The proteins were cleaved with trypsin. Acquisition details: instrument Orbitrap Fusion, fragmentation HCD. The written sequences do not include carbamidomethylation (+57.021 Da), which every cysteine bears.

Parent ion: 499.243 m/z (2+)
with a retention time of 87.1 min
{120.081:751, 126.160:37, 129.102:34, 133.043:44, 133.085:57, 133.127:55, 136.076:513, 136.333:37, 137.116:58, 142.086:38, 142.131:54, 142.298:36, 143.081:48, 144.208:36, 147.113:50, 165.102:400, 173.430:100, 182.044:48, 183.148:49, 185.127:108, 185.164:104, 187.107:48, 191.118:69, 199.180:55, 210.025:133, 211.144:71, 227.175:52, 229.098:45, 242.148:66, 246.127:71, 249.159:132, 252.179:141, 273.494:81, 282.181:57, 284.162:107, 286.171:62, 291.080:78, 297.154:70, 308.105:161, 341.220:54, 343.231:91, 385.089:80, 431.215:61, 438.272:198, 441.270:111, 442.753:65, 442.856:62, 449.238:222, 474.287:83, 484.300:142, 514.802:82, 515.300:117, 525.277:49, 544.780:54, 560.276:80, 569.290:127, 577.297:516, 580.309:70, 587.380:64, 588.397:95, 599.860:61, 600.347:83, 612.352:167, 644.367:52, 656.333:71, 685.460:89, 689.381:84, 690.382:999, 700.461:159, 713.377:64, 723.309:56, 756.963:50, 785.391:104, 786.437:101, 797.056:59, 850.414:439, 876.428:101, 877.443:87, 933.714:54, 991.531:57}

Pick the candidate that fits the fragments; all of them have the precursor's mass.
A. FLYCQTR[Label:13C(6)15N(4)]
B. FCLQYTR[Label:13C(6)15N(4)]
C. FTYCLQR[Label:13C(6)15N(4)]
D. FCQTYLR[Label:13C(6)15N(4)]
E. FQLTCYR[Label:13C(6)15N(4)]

B, peptide FCLQYTR[Label:13C(6)15N(4)]. Count of matched b and y ions: 3 for A, 7 for B, 2 for C, 4 for D and 2 for E.

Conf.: 0.99
What each peak is:
  690.382 y(5)
  120.081 Imm-F
  577.297 y(4)
  136.076 Imm-Y
  850.414 y(6)
  449.238 y(3)
  308.105 b(2)
  185.127 y(1)
  560.276 y(4)-17
  242.148 int. LQ
  286.171 y(2)
  133.043 Imm-C(cam)